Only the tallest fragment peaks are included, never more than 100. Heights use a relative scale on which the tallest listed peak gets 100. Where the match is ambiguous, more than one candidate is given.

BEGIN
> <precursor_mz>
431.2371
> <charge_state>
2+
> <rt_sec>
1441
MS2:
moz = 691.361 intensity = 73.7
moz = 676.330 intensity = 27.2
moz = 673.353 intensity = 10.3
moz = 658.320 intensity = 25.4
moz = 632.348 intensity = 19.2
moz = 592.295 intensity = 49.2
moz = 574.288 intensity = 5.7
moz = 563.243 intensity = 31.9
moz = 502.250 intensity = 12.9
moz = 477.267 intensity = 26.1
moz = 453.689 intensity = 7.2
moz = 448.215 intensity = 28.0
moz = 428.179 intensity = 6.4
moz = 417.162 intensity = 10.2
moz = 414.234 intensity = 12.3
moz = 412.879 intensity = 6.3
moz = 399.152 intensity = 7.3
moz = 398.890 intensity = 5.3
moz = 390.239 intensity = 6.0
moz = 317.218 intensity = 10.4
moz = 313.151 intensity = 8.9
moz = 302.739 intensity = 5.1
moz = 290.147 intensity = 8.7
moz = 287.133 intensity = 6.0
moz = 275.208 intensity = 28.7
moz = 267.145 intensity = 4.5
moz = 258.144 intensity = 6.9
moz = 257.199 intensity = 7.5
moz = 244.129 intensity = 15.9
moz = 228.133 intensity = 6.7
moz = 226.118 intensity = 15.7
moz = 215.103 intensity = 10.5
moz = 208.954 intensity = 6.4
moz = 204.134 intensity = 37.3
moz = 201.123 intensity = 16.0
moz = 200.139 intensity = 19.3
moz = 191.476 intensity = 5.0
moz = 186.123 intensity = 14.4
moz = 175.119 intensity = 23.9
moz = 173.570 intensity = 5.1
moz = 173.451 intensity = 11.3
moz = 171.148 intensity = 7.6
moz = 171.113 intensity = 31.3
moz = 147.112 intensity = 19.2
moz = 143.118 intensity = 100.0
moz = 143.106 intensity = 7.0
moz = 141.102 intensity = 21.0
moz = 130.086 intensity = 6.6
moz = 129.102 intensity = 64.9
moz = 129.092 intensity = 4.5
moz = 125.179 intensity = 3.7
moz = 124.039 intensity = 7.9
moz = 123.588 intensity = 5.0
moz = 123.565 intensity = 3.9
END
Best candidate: AVVDSDKK - confident
Mass error: -0.8 ppm | Bond coverage: 6 of 7 | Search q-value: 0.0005 | Taxon: Homo sapiens | Observed mass: 860.460 Da | Residues the ladder does not order: A1-V2
Peak labels:
147.112 → y1
275.208 → y2
390.239 → y3
477.267 → y4
592.295 → y5
691.361 → y6
171.113 → b2
129.102 → y1-H2O
130.086 → y1-NH3
257.199 → y2-H2O
574.288 → y5-H2O
673.353 → y6-H2O
143.118 → a2
417.162 → int. VDSD

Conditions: The origin of the sample is Homo sapiens. Recorded for this sample: strain: HEK293T; material: cells; genotype: 3x-FLAG empty vector; treatment: anti-FLAG pull-down; extract: anti-FLAG immunoprecipitation. Cleavage enzyme: trypsin. Recorded with HCD fragmentation (instrument: Orbitrap Fusion).